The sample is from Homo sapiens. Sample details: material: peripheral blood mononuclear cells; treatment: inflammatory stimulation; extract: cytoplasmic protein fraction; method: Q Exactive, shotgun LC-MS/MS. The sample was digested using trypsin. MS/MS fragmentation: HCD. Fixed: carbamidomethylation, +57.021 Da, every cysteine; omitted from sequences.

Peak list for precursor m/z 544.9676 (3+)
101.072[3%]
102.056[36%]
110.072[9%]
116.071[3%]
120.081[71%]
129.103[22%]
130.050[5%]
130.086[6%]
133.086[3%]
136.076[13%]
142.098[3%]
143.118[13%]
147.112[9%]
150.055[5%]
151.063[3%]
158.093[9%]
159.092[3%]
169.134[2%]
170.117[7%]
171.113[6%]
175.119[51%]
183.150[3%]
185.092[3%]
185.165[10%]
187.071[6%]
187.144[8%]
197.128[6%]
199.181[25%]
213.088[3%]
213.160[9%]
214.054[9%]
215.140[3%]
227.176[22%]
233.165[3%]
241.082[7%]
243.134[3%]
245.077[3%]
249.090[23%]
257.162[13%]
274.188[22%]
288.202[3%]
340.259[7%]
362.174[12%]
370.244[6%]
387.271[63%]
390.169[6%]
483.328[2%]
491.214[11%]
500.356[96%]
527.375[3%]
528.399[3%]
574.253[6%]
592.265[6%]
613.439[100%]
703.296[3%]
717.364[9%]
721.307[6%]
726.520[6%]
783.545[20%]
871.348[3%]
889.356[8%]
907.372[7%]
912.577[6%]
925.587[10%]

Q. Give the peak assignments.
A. {"y1": 175.12, "y2": 274.19, "y3": 387.27, "y4": 500.36, "y5": 613.44, "y6": 726.52, "y7": 783.55, "b2": 249.09, "b3": 362.17, "b4": 491.21, "b5": 592.27, "b6": 721.31, "b8": 907.37, "y1-NH3": 158.09, "y2-NH3": 257.16, "y3-NH3": 370.24, "y4-NH3": 483.33, "b2-CH4SO": 185.09, "b5-H2O": 574.25, "b6-H2O": 703.30, "b8-H2O": 889.36, "int(GI-CO)": 143.12, "int(GI)": 171.11, "int(LV-CO)": 185.17, "int(EG)": 187.07, "int(IL-CO)": 199.18, "int(LV)": 213.16, "int(LE-CO)": 215.14, "int(IL)": 227.18, "int(LE)": 243.13, "int(ILL)": 340.26, "int(M(ox)LE)": 390.17, "Imm-E": 102.06}

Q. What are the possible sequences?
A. TM(ox)LETEEGILLLVR, secure

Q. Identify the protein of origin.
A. Protein diaphanous homolog 1 (DIAPH1, O60610), residues 233 to 246.

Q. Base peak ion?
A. At m/z 613.439 the ion is y5, which denotes the last 5 residues (LLLVR), charge 1+.

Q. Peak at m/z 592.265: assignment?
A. Peak m/z 592.265 -> b5: the first 5 residues (TMLET), charge 1+.